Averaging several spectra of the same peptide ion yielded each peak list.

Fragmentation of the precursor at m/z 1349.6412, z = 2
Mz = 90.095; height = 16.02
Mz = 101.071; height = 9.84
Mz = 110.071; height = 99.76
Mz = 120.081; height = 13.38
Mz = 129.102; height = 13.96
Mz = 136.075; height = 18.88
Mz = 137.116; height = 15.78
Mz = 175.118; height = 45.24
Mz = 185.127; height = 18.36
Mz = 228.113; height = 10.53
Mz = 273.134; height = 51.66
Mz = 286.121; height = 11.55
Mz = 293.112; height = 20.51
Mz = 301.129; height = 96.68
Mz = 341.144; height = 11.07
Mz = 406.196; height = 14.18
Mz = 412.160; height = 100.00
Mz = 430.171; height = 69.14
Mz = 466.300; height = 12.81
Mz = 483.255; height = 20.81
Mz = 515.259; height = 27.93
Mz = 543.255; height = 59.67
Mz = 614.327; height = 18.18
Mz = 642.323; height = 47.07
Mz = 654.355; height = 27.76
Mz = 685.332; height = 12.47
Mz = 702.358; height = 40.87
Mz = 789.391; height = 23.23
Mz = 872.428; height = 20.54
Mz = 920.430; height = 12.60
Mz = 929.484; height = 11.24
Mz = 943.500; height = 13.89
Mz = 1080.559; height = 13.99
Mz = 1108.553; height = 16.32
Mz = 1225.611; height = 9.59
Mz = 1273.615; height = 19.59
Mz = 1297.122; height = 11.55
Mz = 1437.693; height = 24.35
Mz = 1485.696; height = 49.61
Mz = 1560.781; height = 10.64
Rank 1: HYEIVFMVH[Carbamidomethyl]PDQSEQVPGMIER, probability 75%; HYEIVFM[Carbamidomethyl]VHPDQSEQVPGMIER, probability 20%
Taxon: Escherichia coli
Explained peaks, assuming the first: 412.160 b3-H2O; 110.071 immonium H; 301.129 b2; 430.171 b3; 543.255 b4; 273.134 a2; 1485.696 y13; 642.323 b5; 175.118 y1; 702.358 y6; 515.259 a4; 789.391 b6; 293.112 internal YE; 1273.615 y11; 136.075 immonium Y; 614.327 a5; 406.196 internal YEI; 120.081 immonium F; 920.430 b7; 685.332 y6-NH3; 286.121 internal PGM; 929.484 y8; 341.144 internal PDQ; 101.071 immonium Q

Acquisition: Organism: Escherichia coli. The technique used to fragment the peptides was HCD.